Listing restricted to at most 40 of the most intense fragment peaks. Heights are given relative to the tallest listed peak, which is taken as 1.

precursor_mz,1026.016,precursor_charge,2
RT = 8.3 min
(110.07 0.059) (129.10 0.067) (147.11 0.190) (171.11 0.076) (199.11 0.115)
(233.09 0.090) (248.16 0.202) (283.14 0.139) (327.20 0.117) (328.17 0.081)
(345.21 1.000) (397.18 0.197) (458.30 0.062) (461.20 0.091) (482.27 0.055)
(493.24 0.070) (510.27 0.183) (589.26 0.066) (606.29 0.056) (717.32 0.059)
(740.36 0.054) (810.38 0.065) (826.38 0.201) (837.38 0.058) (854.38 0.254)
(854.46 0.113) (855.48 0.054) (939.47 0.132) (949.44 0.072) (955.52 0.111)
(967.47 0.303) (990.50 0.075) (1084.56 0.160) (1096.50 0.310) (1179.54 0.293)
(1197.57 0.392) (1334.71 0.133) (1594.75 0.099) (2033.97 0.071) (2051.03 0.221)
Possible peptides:
1) MTLDQQHIETPGQNIPTK (very strong, 99%)
Elemental formula: C87H143N25O30S; Calculated monoisotopic mass: 2050.0153 Da; Bonds covered: 13 of 17; Precursor neutral mass: 2050.017 Da; Residues whose order the peaks leave open: M1-T2, L3-D4, P11-Q13
Interpreted peaks:
(110.07 0.059)(imm. H) (129.10 0.067)(y1-18) (147.11 0.190)(y1) (171.11 0.076)(TP-28 internal) (199.11 0.115)(TP internal)
(233.09 0.090)(b2) (248.16 0.202)(y2) (283.14 0.139)(PGQ internal) (327.20 0.117)(y3-18) (328.17 0.081)(b3-18)
(345.21 1.000)(y3) (397.18 0.197)(PGQN internal) (458.30 0.062)(y4) (461.20 0.091)(b4) (482.27 0.055)(none)
(493.24 0.070)(none) (510.27 0.183)(PGQNI internal) (589.26 0.066)(b5) (606.29 0.056)(none) (717.32 0.059)(b6)
(740.36 0.054)(b13^2) (810.38 0.065)(none) (826.38 0.201)(a7) (837.38 0.058)(none) (854.38 0.254)(b7)
(854.46 0.113)(y8) (855.48 0.054)(none) (939.47 0.132)(a8) (949.44 0.072)(b8-18) (955.52 0.111)(y9)
(967.47 0.303)(b8) (990.50 0.075)(none) (1084.56 0.160)(y10) (1096.50 0.310)(b9) (1179.54 0.293)(b10-18)
(1197.57 0.392)(b10) (1334.71 0.133)(y12) (1594.75 0.099)(none) (2033.97 0.071)(none) (2051.03 0.221)(p)

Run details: The peptides come from proteins digested with trypsin. Measurements were performed with Orbitrap Fusion Lumos as the instrument.